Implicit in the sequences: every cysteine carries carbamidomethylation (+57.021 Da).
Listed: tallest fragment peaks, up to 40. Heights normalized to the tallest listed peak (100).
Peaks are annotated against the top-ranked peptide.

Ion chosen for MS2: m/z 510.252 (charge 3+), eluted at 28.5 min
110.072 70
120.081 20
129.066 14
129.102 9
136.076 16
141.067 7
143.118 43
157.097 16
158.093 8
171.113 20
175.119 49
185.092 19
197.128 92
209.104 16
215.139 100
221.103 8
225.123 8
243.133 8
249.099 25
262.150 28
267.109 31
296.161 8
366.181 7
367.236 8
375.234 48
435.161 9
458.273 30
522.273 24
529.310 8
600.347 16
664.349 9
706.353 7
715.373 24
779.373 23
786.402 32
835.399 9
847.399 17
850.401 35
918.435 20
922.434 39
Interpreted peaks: 110.072 (imm. H) | 143.118 (internal AV-28) | 158.093 (y1-17) | 171.113 (internal AV) | 175.119 (y1) | 209.104 (internal HA) | 215.139 (a2) | 225.123 (b2-18) | 243.133 (b2) | 249.099 (internal EH-18) | 262.150 (y2) | 267.109 (internal EH) | 296.161 (b3-18) | 375.234 (y3) | 458.273 (y4-64) | 522.273 (y4) | 529.310 (y5-64) | 600.347 (y6-64) | 664.349 (y6) | 715.373 (y7-64) | 779.373 (y7) | 847.399 (b8-18) | 850.401 (y8) | 918.435 (b9-18)
Sequence: ELAVEHADAAM[+15.9949]LSR [very strong]
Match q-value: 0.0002

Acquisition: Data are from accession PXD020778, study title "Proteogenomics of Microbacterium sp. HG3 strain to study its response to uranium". The sample comes from Microbacterium sp. Recorded for this sample: strain: HG3. Digestion was done with trypsin. The instrument used was Q Exactive HF.